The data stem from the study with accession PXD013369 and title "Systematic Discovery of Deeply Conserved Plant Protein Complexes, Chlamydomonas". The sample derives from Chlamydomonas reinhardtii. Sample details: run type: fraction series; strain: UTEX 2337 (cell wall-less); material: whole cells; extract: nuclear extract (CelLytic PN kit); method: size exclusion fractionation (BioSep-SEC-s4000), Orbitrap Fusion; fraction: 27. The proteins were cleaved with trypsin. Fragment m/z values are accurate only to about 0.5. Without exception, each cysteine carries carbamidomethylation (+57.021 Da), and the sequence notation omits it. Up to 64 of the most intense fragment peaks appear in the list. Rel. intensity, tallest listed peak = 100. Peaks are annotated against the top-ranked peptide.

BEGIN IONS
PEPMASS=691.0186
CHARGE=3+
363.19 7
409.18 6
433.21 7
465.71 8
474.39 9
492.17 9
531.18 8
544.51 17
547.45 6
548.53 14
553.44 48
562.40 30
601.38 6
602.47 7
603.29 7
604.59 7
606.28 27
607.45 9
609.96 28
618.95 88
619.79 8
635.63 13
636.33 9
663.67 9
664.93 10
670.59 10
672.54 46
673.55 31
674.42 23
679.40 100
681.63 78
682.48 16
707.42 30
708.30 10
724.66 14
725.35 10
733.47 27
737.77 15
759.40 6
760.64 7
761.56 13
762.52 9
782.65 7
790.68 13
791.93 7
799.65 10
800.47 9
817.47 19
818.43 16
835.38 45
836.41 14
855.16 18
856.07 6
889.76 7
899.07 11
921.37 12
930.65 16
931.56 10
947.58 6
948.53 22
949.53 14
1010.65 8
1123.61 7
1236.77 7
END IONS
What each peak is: y3 363.19 | y4 or b5-H2O 492.17 | y9 2+ 531.18 | b11-H2O 2+ 553.44 | b11 2+ 562.40 | y5 606.28 | y5 M+1 607.45 | b12 2+ 618.95 | y6 707.42 | y6 M+1 708.30 | b14 2+ 733.47 | b15 2+ 790.68 | y7-H2O 817.47 | y7 835.38 | b16 2+ 855.16 | y8 948.53 | y8 M+1 949.53 | b10 1010.65 | b11 1123.61 | b12 1236.77
Suggested sequence: GLDHSVNLSSLLQTNESTR
P(correct): 99%
Modified residues: none | Precursor mass error: -0.1 ppm | Cleavages seen: 7 of 18 | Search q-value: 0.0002 | Source protein: adenylate kinase (CHLRE_07g325723v5, A8JH21) | Location: 160-178 | Taxon: Chlamydomonas reinhardtii | Precursor neutral mass: 2070.034 Da